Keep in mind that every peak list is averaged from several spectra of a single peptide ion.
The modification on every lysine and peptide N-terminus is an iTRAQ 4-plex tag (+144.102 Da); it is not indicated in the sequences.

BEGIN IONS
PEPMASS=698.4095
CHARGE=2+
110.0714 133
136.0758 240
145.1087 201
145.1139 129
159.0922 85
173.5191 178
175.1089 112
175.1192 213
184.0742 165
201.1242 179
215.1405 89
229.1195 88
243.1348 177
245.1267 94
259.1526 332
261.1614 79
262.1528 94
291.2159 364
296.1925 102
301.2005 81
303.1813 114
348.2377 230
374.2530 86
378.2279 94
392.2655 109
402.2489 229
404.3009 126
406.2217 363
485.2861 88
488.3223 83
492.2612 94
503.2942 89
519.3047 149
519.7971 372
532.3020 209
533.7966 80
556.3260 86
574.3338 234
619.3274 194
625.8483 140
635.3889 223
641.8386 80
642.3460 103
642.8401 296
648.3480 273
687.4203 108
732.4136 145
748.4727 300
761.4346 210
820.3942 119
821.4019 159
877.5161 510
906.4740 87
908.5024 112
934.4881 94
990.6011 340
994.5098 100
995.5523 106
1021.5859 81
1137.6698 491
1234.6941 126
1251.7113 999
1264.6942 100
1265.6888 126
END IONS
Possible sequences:
  NFIELFLLSR	99%
Molecular formula: C64[13C]3H106N15[15N]O16
Order not shown by the fragments: none
Peak labels: 145.1087 (intact tag), 175.1192 (y1+), 245.1267 (y2-NH3+), 259.1526 (b1+), 262.1528 (y2+), 378.2279 (a2+), 406.2217 (b2+), 488.3223 (y4+), 503.2942 (int(FIEL)), 519.3047 (b3+), 635.3889 (y5+), 648.3480 (b4+), 748.4727 (y6+), 761.4346 (b5+), 877.5161 (y7+), 908.5024 (b6+), 990.6011 (y8+), 1021.5859 (b7+), 1137.6698 (y9+)

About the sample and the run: The sample derives from Plasmodium falciparum. The experiment used HCD for fragmentation.